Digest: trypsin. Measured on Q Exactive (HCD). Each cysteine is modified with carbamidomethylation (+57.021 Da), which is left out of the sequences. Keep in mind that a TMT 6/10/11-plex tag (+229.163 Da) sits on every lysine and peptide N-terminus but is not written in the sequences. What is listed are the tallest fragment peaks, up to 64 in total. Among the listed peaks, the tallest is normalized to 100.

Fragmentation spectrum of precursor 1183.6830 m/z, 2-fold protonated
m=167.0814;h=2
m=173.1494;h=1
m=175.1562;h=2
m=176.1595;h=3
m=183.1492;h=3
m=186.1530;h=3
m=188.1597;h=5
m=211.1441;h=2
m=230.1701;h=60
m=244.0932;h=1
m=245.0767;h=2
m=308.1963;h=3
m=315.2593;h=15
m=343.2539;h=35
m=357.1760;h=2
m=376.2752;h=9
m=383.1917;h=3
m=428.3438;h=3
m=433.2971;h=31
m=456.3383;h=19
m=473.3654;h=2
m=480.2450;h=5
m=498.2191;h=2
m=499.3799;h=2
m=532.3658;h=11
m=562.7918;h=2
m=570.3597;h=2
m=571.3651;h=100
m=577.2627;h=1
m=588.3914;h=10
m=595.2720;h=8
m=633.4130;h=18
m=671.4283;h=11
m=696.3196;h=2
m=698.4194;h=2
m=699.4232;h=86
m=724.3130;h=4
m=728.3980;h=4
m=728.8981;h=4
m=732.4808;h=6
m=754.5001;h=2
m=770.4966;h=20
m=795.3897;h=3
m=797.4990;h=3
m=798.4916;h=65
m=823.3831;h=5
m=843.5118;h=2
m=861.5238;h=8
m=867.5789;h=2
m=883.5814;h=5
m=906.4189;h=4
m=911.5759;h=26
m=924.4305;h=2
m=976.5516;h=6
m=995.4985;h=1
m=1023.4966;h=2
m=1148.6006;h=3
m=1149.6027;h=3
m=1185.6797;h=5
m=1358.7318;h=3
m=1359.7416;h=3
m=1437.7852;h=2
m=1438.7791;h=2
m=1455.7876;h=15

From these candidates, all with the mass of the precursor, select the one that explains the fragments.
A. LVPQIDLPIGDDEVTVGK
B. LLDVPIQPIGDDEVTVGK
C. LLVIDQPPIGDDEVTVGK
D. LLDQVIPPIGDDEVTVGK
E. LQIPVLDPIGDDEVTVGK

Choice D, LLDQVIPPIGDDEVTVGK.

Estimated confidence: 99%
Ion assignments: 571.3651 = b3 | 699.4232 = b4 | 798.4916 = b5 | 230.1701 = cleaved tag | 343.2539 = b1 | 433.2971 = y2 | 911.5759 = b6 | 770.4966 = a5 | 456.3383 = b2 | 633.4130 = y4 | 315.2593 = a1 | 1455.7876 = y12 | 532.3658 = y3 | 671.4283 = a4 | 376.2752 = y1 | 861.5238 = y6 | 595.2720 = int(PPIGDD) | 732.4808 = y5 | 976.5516 = y7 | 480.2450 = int(PPIGD) | 883.5814 = a6 | 728.8981 = y12^2 isotope | 728.3980 = y12^2 | 308.1963 = int(IPP) | 183.1492 = int(IP-28) | 1149.6027 = y9 isotope | 428.3438 = a2 | 1359.7416 = y11 isotope | 1148.6006 = y9 | 1358.7318 = y11 | 383.1917 = int(PIGD) | 1438.7791 = y12-18 isotope | 498.2191 = int(PIGDD) | 1437.7852 = y12-18 | 843.5118 = y6-18 | 245.0767 = int(DE) | 357.1760 = int(LDQ) | 211.1441 = int(IP) | 244.0932 = int(DQ)